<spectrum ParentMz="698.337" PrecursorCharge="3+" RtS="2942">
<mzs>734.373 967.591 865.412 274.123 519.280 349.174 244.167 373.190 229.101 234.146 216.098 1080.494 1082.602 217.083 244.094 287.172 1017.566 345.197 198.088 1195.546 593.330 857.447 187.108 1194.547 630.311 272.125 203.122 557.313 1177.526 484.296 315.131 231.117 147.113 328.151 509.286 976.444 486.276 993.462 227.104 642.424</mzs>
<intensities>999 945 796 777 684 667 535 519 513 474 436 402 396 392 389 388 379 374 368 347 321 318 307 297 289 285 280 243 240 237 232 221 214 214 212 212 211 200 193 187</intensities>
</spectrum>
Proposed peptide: AAMVLADQVNSQMSQGIDSK
Posterior probability: 99%
Modifications: none
Chemical formula: C85H145N25O32S2
Matched intensity: 63%
Backbone bonds with an ion: 13 of 19
Source protein: Flagellar hook-associated protein 1 (flgK, Q884Z2)
Position in protein: 297-316
Assignments: {"147.113": "y1", "234.146": "y2", "349.174": "y3", "519.280": "y5", "734.373": "y7", "865.412": "y8", "993.462": "y9", "1080.494": "y10", "1194.547": "y11", "274.123": "b3", "373.190": "b4", "486.276": "b5", "557.313": "b6", "630.311": "y6-NH3", "976.444": "y9-NH3", "1177.526": "y11-NH3", "345.197": "a4", "198.088": "int SQ-H2O", "203.122": "int MV-CO", "216.098": "int SQ", "231.117": "int MV", "244.094": "int DQ", "315.131": "int ADQ", "1195.546": "y11 13C"}

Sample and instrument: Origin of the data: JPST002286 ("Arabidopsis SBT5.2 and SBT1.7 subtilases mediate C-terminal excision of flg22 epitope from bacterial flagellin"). Experimental condition: organism: Arabidopsis thaliana; strain: Columbia; material: submerged culture medium; genotype: wild type; medium: B5 liquid medium with 1% sucrose; extract: Lys-C/trypsin digest. The proteins were cleaved with trypsin. Peptides were fragmented with HCD and the spectra were recorded on Q Exactive.